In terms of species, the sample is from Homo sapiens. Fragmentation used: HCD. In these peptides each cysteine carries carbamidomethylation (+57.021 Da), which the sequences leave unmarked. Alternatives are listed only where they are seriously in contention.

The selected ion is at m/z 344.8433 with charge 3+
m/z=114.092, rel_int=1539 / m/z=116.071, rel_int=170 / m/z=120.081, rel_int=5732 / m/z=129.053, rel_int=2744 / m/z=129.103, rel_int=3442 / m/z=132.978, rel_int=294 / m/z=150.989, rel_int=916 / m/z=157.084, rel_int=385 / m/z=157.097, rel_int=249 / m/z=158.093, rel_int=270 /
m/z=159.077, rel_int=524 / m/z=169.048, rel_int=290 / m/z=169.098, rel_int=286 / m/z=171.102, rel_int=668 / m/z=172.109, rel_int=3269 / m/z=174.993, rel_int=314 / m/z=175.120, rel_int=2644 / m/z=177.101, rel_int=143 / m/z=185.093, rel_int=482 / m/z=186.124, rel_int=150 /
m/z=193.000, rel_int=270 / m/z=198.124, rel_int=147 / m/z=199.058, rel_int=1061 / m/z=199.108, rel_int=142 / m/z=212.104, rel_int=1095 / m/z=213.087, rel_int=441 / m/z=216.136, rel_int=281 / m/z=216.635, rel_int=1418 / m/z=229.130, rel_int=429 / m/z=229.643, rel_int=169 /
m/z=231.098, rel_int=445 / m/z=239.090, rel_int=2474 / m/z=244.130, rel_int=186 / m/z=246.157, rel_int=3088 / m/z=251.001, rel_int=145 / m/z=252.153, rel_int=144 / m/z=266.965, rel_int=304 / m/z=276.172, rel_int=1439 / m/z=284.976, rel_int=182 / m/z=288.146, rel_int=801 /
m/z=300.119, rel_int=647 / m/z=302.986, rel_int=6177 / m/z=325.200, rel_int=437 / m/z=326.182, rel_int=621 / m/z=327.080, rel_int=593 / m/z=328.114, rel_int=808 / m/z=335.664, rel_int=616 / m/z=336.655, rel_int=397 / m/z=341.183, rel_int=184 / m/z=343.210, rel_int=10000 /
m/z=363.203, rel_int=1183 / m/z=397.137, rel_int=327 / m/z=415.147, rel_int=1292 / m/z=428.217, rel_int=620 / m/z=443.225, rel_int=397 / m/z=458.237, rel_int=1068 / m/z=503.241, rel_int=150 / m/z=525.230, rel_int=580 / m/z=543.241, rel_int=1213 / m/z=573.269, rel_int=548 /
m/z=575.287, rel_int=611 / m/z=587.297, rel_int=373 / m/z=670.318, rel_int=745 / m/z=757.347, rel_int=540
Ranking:
- FKSPDDPAR (99%)
Modified residues: none | Molecular formula: C45H69N13O15 | Bonds covered: 8 of 8 | Organism: Homo sapiens | Neutral mass: 1031.508 Da
Fragment assignments: 120.081 F immonium, 157.097 SP-CO internal, 158.093 y1-NH3, 169.098 PA internal, 172.109 y3^2, 175.120 y1, 185.093 SP internal, 198.124 KS-H2O internal, 213.087 PD internal, 216.136 KS internal, 229.130 y2-NH3, 246.157 y2, 276.172 b2, 288.146 b5^2, 300.119 SPD internal, 325.200 y3-H2O, 326.182 y3-NH3, 328.114 PDD internal, 335.664 y6^2, 336.655 b6-H2O^2, 343.210 y3, 363.203 b3, 415.147 SPDD internal, 428.217 KSPD internal, 443.225 y8^2, 458.237 y4, 573.269 y5, 575.287 b5, 670.318 y6, 757.347 y7